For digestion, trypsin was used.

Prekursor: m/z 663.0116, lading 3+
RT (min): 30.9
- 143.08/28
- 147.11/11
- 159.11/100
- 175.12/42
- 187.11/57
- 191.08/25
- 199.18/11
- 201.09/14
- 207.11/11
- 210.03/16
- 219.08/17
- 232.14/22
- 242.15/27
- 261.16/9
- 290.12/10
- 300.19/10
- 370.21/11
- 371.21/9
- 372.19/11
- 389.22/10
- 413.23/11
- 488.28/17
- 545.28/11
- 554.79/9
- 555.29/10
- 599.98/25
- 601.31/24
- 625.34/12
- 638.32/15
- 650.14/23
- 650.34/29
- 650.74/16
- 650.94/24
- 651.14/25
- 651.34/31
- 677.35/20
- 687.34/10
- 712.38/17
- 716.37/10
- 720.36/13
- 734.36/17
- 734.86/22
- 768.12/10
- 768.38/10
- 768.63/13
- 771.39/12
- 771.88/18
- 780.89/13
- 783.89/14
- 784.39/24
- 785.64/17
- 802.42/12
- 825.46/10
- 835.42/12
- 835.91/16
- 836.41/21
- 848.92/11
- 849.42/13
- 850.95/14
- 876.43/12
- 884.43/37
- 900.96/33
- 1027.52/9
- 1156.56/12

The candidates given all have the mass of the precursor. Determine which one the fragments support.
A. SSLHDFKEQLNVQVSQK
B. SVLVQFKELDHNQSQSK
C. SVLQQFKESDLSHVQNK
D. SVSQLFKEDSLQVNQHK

Chosen: C (SVLQQFKESDLSHVQNK). Ion matches (b and y): 1 for A, 4 for B, 15 for C and 4 for D.

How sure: confident, 99%
Peak identities:
y1 147.11
a2 159.11
b2 187.11
y2 261.16
b3 300.19
internal LQQ 370.21
y3-H2O 371.21
y3-NH3 372.19
y3 389.22
y7++ 413.23
y4 488.28
y5 625.34
b11++ 638.32
y6 712.38
y12++ 716.37
y13-H2O++ 771.39
y13-NH3++ 771.88
y7 825.46
y14-H2O++ 835.42
y14-NH3++ 835.91
y14-NH3++ 13C 836.41
y15++ 900.96
y9 1027.52
y10 1156.56